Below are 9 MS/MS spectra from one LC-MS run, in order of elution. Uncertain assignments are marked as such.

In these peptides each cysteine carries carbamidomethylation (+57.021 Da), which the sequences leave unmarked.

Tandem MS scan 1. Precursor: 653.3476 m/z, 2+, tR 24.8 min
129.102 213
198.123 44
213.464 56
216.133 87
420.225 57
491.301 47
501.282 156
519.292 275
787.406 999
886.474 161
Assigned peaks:
y8: 787.406
y9: 886.474
b4: 420.225
b5: 519.292
b5-H2O: 501.282
a5: 491.301
int(SK-H2O): 198.123
int(SK): 216.133
Interpretation: FGSKVPGSGTNVR, toss-up

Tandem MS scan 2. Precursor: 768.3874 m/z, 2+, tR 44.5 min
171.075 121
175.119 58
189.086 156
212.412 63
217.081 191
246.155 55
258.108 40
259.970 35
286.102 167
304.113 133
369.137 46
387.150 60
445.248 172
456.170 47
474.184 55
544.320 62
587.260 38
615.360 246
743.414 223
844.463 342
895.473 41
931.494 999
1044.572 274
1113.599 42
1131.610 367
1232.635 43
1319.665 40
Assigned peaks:
y1: 175.119
y2: 246.155
y4: 445.248
y5: 544.320
y6: 615.360
y7: 743.414
y8: 844.463
y9: 931.494
y10: 1044.572
y11: 1131.610
b2: 217.081
b3: 304.113
y11-H2O: 1113.599
b3-H2O: 286.102
b4-H2O: 387.150
b5-H2O: 474.184
b6-H2O: 587.260
a2: 189.086
Interpretation: TDSTSLSTQAVQAAR, near certain
Elemental formula: C61H106N20O26
Theoretical neutral mass: 1534.7587 Da
Matched intensity: 88%
Bond coverage: 12 of 14
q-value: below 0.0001
Order not fixed by the main ion series: T1-D2, Q12-A13

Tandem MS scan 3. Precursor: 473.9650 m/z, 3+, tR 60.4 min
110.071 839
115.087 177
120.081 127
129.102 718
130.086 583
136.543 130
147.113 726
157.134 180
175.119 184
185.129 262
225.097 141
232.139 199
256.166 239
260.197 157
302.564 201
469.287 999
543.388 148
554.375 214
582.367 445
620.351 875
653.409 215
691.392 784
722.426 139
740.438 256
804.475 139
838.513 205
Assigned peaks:
y1: 147.113
y2: 260.197
y5: 543.388
y8: 838.513
b5: 469.287
b6: 582.367
b7: 653.409
b8: 740.438
y1-H2O: 129.102
y1-NH3: 130.086
b8-H2O: 722.426
a6: 554.375
int(AI-CO): 157.134
int(AI): 185.129
int(SH): 225.097
int(AAI): 256.166
Imm-H: 110.071
Interpretation: RIGAAIASHALVLK, near certain
Elemental formula: C64H114N20O16
Theoretical neutral mass: 1418.8722 Da
Matched intensity: 70%
Bond coverage: 7 of 13
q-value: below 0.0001
Order not fixed by the main ion series: R1-A5, A10-V12

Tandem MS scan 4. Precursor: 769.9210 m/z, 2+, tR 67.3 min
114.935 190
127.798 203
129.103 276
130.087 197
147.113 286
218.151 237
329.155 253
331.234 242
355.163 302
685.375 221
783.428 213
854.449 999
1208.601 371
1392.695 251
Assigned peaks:
y1: 147.113
y2: 218.151
y3: 331.234
y6: 685.375
b3: 329.155
b7: 783.428
b8: 854.449
b11: 1208.601
y1-H2O: 129.103
y1-NH3: 130.087
int(PEQ): 355.163
Interpretation: GDRPLPFAPEQLAK, very likely
Elemental formula: C70H111N19O20
Theoretical neutral mass: 1537.8253 Da
Matched intensity: 85%
Bond coverage: 6 of 13
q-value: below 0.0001
Order not fixed by the main ion series: G1-R3, P4-F7, P9-Q11

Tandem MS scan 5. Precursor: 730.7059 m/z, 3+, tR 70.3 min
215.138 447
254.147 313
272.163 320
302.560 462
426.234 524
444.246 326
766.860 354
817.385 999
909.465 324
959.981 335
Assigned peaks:
y15²⁺: 766.860
y16²⁺: 817.385
y18²⁺: 909.465
y19²⁺: 959.981
b3: 272.163
b5: 444.246
b3-H2O: 254.147
b5-H2O: 426.234
int(LT): 215.138
Interpretation: TGLTAITADDEAALAGTSAERR, toss-up

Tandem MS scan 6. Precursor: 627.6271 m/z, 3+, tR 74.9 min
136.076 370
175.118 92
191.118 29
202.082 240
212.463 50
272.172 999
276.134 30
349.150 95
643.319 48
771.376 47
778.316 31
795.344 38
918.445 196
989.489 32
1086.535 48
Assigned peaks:
y1: 175.118
y2: 272.172
y5: 643.319
y6: 771.376
y7: 918.445
y8: 989.489
y9: 1086.535
b2: 202.082
b3: 349.150
b7: 795.344
b7-NH3: 778.316
int(FQ): 276.134
Interpretation: SNFAFNNPAFQQQDPR, near certain
Elemental formula: C83H117N25O26
Theoretical neutral mass: 1879.8602 Da
Matched intensity: 81%
Bond coverage: 9 of 15
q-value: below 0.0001
Order not fixed by the main ion series: S1-N2, A4-N7, Q12-D14

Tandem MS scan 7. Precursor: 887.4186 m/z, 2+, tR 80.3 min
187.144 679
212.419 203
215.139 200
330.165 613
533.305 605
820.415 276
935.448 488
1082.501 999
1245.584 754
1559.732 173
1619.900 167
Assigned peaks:
y5: 533.305
y8: 820.415
y9: 935.448
y10: 1082.501
y11: 1245.584
b2: 215.139
b3: 330.165
a2: 187.144
Interpretation: TLDAQYFDTADGTLSR, very likely
Elemental formula: C76H116N20O29
Theoretical neutral mass: 1772.8217 Da
Matched intensity: 89%
Bond coverage: 7 of 15
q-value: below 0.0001
Order not fixed by the main ion series: T1-L2, A4-Q5, T9-D11, G12-R16

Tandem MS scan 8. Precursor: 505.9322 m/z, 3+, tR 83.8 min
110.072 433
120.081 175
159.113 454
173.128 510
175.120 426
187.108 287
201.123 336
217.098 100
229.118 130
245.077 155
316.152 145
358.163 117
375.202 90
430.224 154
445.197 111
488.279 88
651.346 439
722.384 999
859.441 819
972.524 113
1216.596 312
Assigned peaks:
y1: 175.120
y3: 375.202
y4: 488.279
y5: 651.346
y6: 722.384
y7: 859.441
y7²⁺: 430.224
y8: 972.524
y10: 1216.596
b2: 187.108
a2: 159.113
int(SI-CO): 173.128
int(SI): 201.123
int(ID): 229.118
int(DE): 245.077
int(SID): 316.152
int(IDE): 358.163
int(SIDE): 445.197
Imm-H: 110.072
Interpretation: VSIDELHAYLAER, near certain
Elemental formula: C67H106N18O22
Theoretical neutral mass: 1514.7729 Da
Matched intensity: 96%
Bond coverage: 9 of 12
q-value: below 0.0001
Order not fixed by the main ion series: V1-S2, D4-E5, A11-E12

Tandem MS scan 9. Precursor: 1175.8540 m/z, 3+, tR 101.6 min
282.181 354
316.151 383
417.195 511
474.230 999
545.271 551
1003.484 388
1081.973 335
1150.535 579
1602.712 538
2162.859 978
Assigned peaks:
y4: 474.230
y5: 545.271
y9: 1003.484
y10: 1150.535
y14: 1602.712
y18²⁺: 1081.973
b3: 316.151
b4: 417.195
int(PAL): 282.181
Interpretation: TVDTCAGEFPALTPYHYSSYDFETEVAPSDR, very likely
Elemental formula: C156H221N37O55S
Theoretical neutral mass: 3524.5354 Da
Matched intensity: 83%
Bond coverage: 8 of 30
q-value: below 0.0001
Order not fixed by the main ion series: T1-D3, C5-T13, P14-Y17, S18-D21, E23-V26, P28-R31

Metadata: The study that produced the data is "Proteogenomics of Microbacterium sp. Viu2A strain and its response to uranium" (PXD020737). Sample species: Microbacterium sp. Sample conditions: strain: Viu2A. Peptides were generated by digestion with trypsin. The data come from Q Exactive HF.